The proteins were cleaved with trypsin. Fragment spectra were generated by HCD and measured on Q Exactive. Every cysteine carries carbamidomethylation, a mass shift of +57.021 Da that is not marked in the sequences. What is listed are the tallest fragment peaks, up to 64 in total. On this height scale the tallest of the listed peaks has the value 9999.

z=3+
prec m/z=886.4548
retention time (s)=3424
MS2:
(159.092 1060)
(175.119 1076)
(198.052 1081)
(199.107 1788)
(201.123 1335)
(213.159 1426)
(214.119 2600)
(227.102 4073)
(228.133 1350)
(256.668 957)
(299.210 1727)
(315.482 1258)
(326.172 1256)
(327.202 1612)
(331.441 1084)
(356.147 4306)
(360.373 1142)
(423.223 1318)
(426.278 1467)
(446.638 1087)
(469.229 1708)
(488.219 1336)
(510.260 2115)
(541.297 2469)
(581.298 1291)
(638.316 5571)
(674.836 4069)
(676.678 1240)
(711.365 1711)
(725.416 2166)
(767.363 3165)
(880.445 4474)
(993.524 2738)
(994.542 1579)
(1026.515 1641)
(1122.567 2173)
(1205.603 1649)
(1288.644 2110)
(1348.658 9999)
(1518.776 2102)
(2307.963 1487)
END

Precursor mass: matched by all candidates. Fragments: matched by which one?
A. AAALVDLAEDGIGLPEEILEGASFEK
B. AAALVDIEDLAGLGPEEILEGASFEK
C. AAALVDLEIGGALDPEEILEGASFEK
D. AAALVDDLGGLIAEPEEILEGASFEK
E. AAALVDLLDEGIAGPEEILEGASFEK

AAALVDLAEDGIGLPEEILEGASFEK, candidate A.

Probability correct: 99%
Peak labels: y12 1348.66, y6 638.32, y8 880.45, int. PEE 356.15, int. PE 227.10, y12++ 674.84, y7 767.36, y9 993.52, b3 214.12, b6 541.30, y10 1122.57, b8 725.42, y4 510.26, y14 1518.78, int. PE-CO 199.11, a4 299.21, int. LPEE 469.23, b11 1026.52, b4 327.20, b5 426.28, int. LV 213.16, int. GIG 228.13, y3 423.22, y5 581.30